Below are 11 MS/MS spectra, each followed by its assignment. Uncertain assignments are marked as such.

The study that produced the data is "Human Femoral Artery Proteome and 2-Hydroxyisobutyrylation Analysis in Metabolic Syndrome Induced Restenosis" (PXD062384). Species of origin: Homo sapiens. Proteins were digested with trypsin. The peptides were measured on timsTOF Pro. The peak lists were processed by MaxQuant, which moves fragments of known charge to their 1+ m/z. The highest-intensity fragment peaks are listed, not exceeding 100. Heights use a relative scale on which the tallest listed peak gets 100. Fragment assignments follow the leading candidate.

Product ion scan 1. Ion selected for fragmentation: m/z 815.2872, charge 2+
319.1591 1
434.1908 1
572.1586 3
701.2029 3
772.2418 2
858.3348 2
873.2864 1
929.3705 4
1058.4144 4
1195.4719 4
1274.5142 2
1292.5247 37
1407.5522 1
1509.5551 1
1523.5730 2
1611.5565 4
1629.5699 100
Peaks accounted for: y3+ = 319.1591, y4+ = 434.1908, b4+ = 572.1586, b5+ = 701.2029, b6+ = 772.2418, y7+ = 858.3348, b7+ = 873.2864, y8+ = 929.3705, y9+ = 1058.4144, y10+ = 1195.4719, y11-H2O+ = 1274.5142, y11+ = 1292.5247, y12+ = 1407.5522, precursor+ = 1629.5699
Candidate sequences:
* C(cys)DPHEATC(cam)YDDGK (prob. 0.90)
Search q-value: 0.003 | Species: Homo sapiens

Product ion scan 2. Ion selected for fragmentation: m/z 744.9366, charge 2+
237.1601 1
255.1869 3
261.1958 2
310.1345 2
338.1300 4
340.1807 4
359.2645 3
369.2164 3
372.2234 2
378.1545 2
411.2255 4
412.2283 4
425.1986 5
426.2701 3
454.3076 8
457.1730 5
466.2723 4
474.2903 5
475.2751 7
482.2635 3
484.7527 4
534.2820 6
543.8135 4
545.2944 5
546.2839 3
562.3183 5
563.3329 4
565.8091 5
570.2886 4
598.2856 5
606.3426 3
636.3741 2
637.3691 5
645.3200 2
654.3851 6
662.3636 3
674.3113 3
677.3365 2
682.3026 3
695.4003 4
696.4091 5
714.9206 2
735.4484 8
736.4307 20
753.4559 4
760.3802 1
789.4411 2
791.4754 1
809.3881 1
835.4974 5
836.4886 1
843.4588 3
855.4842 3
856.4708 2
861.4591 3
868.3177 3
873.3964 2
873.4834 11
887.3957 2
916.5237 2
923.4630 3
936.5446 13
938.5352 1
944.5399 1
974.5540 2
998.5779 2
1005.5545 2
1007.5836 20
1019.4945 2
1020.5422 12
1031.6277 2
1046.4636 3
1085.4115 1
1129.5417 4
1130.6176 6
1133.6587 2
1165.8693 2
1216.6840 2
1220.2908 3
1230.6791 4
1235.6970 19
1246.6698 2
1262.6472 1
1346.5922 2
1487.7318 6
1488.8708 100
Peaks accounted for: b2-NH3+ = 237.1601, y3+ = 359.2645, b3+ = 369.2164, y4+ = 474.2903, b10++ = 565.8091, b11-H2O++ = 606.3426, b6-H2O+ = 636.3741, b6+ = 654.3851, b7-H2O+ = 735.4484, y6+ = 736.4307, b7+ = 753.4559, y7+ = 835.4974, b8+ = 916.5237, y8+ = 936.5446, y9+ = 1007.5836, b10+ = 1130.6176, y11+ = 1235.6970, precursor+ = 1488.8708
Candidate sequences:
* (+26)-VKDLATVYVDVLK (prob. 0.80)

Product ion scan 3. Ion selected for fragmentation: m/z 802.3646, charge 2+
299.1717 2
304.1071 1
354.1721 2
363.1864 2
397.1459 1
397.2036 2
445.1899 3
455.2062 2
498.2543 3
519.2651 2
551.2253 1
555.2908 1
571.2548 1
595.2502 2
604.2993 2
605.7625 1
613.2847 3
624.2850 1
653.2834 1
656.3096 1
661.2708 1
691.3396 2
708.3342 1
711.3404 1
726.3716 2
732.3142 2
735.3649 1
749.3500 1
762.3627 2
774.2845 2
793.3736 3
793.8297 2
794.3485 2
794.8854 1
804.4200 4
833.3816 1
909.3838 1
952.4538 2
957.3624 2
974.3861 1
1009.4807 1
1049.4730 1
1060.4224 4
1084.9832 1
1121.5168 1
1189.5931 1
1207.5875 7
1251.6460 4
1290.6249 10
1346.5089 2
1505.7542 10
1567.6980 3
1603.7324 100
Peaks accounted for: b3-H3PO4+ = 299.1717, b3+ = 397.1459, y3+ = 397.2036, y4+ = 498.2543, b5+ = 595.2502, y11++ = 604.2993, y5+ = 613.2847, y6+ = 726.3716, precursor-H2O++ = 793.3736, y8+ = 952.4538, y9+ = 1009.4807, y11-H2O+ = 1189.5931, y11+ = 1207.5875, y12-H3PO4+ = 1290.6249, precursor+ = 1603.7324
Candidate sequences:
* SKT(ph)PTGPELDTSYK (prob. 0.65)
* S(ph)KTPTGPELDTSYK (prob. 0.35)
Species: Homo sapiens

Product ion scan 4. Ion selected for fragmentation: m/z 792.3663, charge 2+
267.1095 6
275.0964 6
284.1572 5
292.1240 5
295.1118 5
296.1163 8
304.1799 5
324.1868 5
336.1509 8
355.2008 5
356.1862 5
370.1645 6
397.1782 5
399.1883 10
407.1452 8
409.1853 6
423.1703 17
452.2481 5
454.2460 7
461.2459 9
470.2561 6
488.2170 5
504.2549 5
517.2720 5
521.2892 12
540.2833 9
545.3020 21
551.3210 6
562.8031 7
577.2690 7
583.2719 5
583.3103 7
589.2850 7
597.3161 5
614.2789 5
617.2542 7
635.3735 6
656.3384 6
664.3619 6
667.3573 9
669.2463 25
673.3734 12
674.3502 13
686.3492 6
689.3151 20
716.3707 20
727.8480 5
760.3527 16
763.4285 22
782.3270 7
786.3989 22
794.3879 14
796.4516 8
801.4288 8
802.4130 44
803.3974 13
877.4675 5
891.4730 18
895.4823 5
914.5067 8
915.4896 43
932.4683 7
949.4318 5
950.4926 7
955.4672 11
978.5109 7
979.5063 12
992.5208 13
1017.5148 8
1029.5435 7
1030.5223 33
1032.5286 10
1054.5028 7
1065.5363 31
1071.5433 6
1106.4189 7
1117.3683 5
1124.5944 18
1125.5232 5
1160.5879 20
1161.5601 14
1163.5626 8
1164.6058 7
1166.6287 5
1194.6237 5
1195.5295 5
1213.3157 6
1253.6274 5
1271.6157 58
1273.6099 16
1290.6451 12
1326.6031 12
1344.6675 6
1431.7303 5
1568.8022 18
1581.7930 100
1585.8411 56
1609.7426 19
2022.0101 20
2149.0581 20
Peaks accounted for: b2+ = 295.1118, b3+ = 423.1703, internal-QMDI = 488.2170, y4+ = 545.3020, y5-H2O+ = 656.3384, b5+ = 669.2463, y5+ = 674.3502, b6+ = 782.3270, y6+ = 802.4130, y7+ = 915.4896, y8+ = 1030.5223, y9+ = 1161.5601, y10-H2O+ = 1271.6157
Candidate sequences:
* MYQMDIQQ(deam)ELQR (prob. 0.80)
* MYQMDIQ(deam)QELQR (prob. 0.10)
Species: Homo sapiens

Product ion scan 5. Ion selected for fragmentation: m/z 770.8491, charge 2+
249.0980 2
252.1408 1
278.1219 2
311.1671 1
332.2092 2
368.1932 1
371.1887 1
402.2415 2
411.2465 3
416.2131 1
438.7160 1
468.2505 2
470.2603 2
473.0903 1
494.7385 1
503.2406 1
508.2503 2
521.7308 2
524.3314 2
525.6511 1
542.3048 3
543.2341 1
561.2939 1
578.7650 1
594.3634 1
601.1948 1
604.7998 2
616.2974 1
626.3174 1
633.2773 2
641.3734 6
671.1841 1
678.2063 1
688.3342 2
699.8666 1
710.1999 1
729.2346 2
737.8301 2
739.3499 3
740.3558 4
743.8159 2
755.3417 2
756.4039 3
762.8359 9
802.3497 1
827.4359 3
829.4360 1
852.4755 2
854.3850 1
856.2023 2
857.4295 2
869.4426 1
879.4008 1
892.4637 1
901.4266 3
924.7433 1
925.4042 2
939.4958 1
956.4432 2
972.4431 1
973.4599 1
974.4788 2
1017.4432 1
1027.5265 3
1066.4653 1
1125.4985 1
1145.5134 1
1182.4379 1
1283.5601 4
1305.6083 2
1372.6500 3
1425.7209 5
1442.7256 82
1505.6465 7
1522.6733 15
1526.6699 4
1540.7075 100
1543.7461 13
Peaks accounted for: y3+ = 402.2415, b4+ = 416.2131, y5-H3PO4+ = 542.3048, b6+ = 616.2974, y6-H3PO4+ = 641.3734, y6+ = 739.3499, y7-H3PO4+ = 756.4039, b8+ = 802.3497, y8-H3PO4+ = 827.4359, y7+ = 854.3850, b9+ = 901.4266, y8+ = 925.4042, y10-H3PO4+ = 1027.5265, y10+ = 1125.4985, precursor+ = 1540.7075
Candidate sequences:
* KATDAEADVAS(ph)LNR (prob. 0.70)

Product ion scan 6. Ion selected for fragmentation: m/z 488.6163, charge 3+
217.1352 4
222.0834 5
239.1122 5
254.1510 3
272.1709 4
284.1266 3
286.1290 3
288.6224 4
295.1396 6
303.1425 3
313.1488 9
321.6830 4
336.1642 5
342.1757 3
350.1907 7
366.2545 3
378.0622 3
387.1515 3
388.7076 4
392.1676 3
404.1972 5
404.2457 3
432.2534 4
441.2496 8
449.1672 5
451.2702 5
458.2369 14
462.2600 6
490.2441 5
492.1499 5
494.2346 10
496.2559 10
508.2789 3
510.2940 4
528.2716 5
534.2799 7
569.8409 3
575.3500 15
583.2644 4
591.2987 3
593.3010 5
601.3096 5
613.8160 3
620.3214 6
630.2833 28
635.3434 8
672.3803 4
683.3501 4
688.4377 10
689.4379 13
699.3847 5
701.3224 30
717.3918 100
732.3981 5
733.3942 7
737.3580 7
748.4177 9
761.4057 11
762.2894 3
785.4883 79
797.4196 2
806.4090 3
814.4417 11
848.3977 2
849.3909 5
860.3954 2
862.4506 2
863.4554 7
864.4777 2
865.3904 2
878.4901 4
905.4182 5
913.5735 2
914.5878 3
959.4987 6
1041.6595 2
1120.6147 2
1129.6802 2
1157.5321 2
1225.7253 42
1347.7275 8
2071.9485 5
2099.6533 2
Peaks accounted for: b2+ = 239.1122, internal-PSQ-H2O = 295.1396, internal-PSQ = 313.1488, b3+ = 336.1642, b7++ = 388.7076, y5+ = 575.3500, y6+ = 688.4377, y7+ = 785.4883, y8+ = 913.5735, b9-NH3+ = 959.4987, y9+ = 1041.6595, y11+ = 1225.7253
Candidate sequences:
* THPSQKPLSITVR (prob. 0.99)
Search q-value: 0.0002 | Species: Homo sapiens | Peptide ends: one end was not made by the enzyme

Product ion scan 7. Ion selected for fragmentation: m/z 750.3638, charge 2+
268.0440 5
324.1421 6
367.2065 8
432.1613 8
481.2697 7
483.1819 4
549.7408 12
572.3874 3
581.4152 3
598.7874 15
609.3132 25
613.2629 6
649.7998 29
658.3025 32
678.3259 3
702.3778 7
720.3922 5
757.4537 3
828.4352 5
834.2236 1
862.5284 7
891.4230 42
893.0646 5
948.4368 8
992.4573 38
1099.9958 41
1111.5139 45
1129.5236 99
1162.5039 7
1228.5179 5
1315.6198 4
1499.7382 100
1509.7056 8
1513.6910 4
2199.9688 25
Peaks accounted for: internal-WH = 324.1421, b10++ = 549.7408, b5+ = 609.3132, y11-NH3++ = 649.7998, y11++ = 658.3025, y8+ = 891.4230, y9+ = 992.4573, y10-H2O+ = 1111.5139, y10+ = 1129.5236, y11+ = 1315.6198
Candidate sequences:
* ALWHTGDTESQVR (prob. 0.80)

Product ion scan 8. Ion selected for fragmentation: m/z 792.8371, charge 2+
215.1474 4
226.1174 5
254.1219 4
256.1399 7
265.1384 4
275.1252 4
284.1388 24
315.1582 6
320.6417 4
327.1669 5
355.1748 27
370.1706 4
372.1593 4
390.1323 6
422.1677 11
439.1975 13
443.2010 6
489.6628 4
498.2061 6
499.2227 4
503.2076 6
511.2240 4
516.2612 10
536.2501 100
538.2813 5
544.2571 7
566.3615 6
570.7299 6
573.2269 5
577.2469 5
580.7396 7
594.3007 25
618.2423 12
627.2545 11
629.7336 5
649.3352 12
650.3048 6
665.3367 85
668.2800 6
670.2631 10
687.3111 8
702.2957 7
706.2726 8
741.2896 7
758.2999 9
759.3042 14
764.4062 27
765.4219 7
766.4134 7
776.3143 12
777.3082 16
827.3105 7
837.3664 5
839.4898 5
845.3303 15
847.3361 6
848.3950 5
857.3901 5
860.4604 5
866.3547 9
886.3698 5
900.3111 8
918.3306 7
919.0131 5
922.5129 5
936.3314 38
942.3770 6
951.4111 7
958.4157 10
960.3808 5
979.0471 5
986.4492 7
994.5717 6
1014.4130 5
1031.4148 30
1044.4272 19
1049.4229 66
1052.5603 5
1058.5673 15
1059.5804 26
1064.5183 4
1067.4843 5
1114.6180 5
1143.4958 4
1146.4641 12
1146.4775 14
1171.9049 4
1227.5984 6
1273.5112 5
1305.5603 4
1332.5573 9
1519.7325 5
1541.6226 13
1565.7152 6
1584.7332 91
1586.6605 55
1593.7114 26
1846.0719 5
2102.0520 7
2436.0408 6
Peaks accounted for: internal-PWA = 355.1748, y3+ = 439.1975, b6+ = 503.2076, y4+ = 536.2501, b7+ = 618.2423, y5+ = 649.3352, b9-H2O+ = 758.2999, b9+ = 776.3143, b10-H2O+ = 918.3306, b10+ = 936.3314, b11-H2O+ = 1031.4148, b11+ = 1049.4229, b12+ = 1146.4775, b13+ = 1332.5573
Candidate sequences:
* SGAGTEDSAC(cam)IPWAY (prob. 0.99)
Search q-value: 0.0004 | Species: Homo sapiens | Peptide ends: one end was not made by the enzyme

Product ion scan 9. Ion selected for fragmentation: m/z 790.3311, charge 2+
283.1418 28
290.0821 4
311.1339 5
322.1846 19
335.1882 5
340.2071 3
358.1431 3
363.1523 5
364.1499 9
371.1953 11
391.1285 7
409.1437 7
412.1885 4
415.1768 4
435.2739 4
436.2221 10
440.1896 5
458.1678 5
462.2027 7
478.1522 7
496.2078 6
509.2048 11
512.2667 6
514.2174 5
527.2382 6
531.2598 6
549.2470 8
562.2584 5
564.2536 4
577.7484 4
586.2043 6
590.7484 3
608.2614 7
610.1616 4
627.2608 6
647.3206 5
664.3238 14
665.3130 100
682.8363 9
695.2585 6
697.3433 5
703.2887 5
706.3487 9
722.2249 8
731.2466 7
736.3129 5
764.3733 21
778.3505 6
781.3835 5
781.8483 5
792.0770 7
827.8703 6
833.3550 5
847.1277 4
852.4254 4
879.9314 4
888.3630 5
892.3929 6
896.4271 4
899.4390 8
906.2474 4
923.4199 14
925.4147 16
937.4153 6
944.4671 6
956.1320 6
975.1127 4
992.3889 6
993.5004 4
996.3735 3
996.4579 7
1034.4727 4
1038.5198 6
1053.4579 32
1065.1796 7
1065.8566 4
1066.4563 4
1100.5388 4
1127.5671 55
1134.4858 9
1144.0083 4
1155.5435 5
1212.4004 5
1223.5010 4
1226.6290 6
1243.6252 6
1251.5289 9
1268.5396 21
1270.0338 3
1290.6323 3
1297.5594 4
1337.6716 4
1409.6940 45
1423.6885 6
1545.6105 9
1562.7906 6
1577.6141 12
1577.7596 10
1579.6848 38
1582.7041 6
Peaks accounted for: a2+ = 283.1418, b2+ = 311.1339, y2+ = 322.1846, internal-FDT = 364.1499, internal-TEC(cam) = 391.1285, b4-H2O+ = 509.2048, y8++ = 527.2382, y9++ = 577.7484, y5+ = 665.3130, y6+ = 764.3733, y8+ = 1053.4579, y10-H2O+ = 1251.5289
Candidate sequences:
* YFDTEC(cam)VPMN(deam)FR (prob. 0.85)
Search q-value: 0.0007 | Species: Homo sapiens

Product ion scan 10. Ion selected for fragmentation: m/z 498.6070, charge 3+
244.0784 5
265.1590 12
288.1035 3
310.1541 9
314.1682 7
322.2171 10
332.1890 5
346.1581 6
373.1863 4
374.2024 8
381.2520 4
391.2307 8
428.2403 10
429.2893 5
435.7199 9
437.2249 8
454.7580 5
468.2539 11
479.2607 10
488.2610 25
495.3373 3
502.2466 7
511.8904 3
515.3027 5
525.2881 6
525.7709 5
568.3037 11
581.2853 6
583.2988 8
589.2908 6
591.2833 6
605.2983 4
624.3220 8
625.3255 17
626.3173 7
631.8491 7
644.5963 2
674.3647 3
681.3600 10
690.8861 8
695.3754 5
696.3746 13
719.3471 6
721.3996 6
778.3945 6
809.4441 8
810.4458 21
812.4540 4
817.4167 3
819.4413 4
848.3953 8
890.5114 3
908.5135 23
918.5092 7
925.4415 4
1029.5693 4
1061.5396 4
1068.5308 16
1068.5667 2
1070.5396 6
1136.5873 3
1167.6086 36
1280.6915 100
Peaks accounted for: y8++ = 454.7580, y4+ = 488.2610, y5+ = 625.3255, b12++ = 674.3647, y7+ = 809.4441, y8+ = 908.5135, y9+ = 1068.5308, y10+ = 1167.6086, y11+ = 1280.6915
Candidate sequences:
* NVLVC(cam)VLAHHFGK (prob. 0.99)
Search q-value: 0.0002 | Species: Homo sapiens | Peptide ends: one end was not made by the enzyme

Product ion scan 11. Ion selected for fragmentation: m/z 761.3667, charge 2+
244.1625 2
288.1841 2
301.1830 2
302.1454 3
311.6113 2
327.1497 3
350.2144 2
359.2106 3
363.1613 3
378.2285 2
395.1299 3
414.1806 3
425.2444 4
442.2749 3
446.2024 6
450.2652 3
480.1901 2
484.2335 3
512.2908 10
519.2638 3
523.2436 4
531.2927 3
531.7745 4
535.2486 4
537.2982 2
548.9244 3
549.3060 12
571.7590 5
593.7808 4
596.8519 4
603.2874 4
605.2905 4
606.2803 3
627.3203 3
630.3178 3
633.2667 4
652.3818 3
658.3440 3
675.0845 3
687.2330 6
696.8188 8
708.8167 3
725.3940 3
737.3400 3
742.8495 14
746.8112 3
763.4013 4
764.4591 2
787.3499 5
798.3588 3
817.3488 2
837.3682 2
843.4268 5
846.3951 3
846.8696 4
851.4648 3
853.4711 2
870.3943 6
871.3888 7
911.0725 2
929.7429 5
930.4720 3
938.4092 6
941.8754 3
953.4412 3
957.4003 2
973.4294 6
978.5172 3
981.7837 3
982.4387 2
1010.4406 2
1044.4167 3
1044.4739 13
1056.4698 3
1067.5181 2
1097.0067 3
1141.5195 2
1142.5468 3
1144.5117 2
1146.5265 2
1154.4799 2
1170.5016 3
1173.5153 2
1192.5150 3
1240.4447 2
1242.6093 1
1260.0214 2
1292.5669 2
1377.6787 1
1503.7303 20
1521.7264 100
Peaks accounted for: b3-H2O+ = 359.2106, y4+ = 512.2908, b5-H2O+ = 531.2927, b5+ = 549.3060, y5+ = 627.3203, y6+ = 787.3499, y7+ = 973.4294, a8+ = 982.4387, b8+ = 1010.4406, y8+ = 1044.4739, y10+ = 1292.5669, precursor+ = 1521.7264
Candidate sequences:
* KTFTAWC(cam)N(deam)SHLR (prob. 0.85)
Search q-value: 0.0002